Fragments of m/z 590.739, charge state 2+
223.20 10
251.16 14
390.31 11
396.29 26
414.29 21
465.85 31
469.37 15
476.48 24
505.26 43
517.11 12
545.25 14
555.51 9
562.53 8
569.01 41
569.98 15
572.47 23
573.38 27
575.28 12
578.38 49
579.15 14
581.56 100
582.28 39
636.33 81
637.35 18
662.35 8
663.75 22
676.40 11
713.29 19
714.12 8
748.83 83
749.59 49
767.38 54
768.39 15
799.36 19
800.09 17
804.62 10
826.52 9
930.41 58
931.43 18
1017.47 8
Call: YSYMMDTNR
Confidence in the match: almost certain, 99%
Molecular formula: C49H73N13O17S2
Calculated mass: 1179.4689 Da
Intensity explained: 50%
Bonds covered: 6 of 8
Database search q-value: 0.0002
Order not fixed by the main ion series: T7-R9
Annotated peaks: precursor-18(2+) 581.56, y(5) 636.33, y(7) 930.41, y(6) 767.38, y(4) 505.26, y(7)(2+) 465.85, b(3)-18 396.29, b(3) 414.29, y(7) iso1 931.43, y(5) iso1 637.35, y(6) iso1 768.39, b(4) 545.25, b(2) 251.16, y(3) 390.31, b(5) 676.40, a(2) 223.20, y(8) 1017.47

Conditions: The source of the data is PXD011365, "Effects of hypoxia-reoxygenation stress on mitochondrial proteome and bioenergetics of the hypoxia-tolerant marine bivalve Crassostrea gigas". In terms of species, the sample is from Magallana gigas. Conditions of this sample: material: gill mitochondria; extract: phosphoprotein-enriched mitochondrial proteins. Digestion of the proteins employed trypsin. Fragments were measured at unit resolution, so match them within 0.5 m/z.